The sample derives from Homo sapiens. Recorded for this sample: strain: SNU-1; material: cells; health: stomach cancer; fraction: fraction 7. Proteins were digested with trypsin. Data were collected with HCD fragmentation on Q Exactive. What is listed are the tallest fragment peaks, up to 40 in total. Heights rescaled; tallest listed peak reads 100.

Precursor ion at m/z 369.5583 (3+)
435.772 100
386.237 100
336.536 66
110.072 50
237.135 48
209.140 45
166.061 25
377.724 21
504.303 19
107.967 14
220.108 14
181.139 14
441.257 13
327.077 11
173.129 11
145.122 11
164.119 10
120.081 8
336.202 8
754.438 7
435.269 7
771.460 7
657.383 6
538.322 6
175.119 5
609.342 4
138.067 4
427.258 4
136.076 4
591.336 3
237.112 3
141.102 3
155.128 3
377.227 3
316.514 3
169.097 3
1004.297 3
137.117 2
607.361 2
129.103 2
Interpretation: VHVPAR[+6.0201]PYR[+6.0201]
Reliability: almost certain, 98%
Calculated monoisotopic mass: 1105.6548 Da
Precursor error: -1.5 ppm
Matched intensity: 75%
Bond coverage: 5 of 8
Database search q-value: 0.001
Taxon: Homo sapiens
Order not fixed by the main ion series: P4-R6, P7-Y8
Explained peaks:
y1: 181.14
y3: 441.26
y6: 771.46
y6++: 386.24
y7++: 435.77
y8+++: 336.54
b2: 237.14
b3: 336.20
y5-NH3: 657.38
y6-NH3: 754.44
y6-NH3++: 377.72
y7-NH3++: 427.26
a2: 209.14
internal-PA-CO: 141.10
internal-PA: 169.10
internal-PAR[+6.0201]PY: 591.34
Imm-H: 110.07
Imm-Y: 136.08